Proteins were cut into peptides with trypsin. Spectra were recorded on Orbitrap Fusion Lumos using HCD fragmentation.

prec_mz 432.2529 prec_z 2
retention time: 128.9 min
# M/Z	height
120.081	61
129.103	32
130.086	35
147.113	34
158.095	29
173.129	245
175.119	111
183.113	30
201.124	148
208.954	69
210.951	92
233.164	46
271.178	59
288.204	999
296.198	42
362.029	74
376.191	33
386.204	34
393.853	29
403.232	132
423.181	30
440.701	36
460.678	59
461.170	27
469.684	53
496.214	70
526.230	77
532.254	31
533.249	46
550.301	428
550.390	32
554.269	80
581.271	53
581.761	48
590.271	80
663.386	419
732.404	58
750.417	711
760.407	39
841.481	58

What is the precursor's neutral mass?
862.491 Da = 2 × (m/z − 1.00728).

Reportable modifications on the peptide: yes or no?
No, none.

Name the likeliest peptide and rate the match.
LSIFDLR (prob. 0.99)

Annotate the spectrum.
120.081,imm F
158.095,y1-17
173.129,a2
175.119,y1
183.113,b2-18
201.124,b2
271.178,y2-17
288.204,y2
296.198,b3-18
376.191,int IFD
386.204,y3-17
403.232,y3
550.301,y4
663.386,y5
732.404,y6-18
750.417,y6

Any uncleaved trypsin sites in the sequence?
Count: 0.